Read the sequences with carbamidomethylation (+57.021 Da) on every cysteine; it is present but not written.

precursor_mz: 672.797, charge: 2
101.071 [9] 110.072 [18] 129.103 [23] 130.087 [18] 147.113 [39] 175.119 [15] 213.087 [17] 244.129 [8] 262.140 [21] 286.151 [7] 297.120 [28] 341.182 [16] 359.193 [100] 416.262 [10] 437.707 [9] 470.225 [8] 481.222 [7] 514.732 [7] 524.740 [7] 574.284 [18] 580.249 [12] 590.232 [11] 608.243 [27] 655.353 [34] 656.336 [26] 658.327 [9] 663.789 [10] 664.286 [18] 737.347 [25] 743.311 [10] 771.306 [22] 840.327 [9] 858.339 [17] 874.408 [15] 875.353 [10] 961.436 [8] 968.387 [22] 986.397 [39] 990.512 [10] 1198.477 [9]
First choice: [Gln->pyro-Glu]-QGQSSHYSQPDK
Probability: 0.99
Other contenders: none
Chemical formula: C56H81N17O22
Theoretical neutral mass: 1343.5742 Da
Matched intensity: 83%
Stretches of unproven order: Q1-Q3
Fragment assignments: immonium Q 101.071, immonium H 110.072, y1-18 129.103, y1-17 130.087, y1 147.113, int PD 213.087, y2-18 244.129, y2 262.140, b3 297.120, y3-18 341.182, y3 359.193, y7^2+ 437.707, y4-17 470.225, y8^2+ 481.222, y9^2+ 524.740, y5 574.284, a6 580.249, b6-18 590.232, b6 608.243, p-18^2+ 663.789, p-17^2+ 664.286, y6 737.347, a7 743.311, b7 771.306, b8-18 840.327, b8 858.339, y7 874.408, y8 961.436, b9-18 968.387, b9 986.397, b11 1198.477

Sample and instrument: The sample analysed here came from Homo sapiens. Sample conditions: material: saliva; clinical group: healthy; fraction: 1. Proteins were proteolysed with trypsin. Precursors were fragmented using HCD.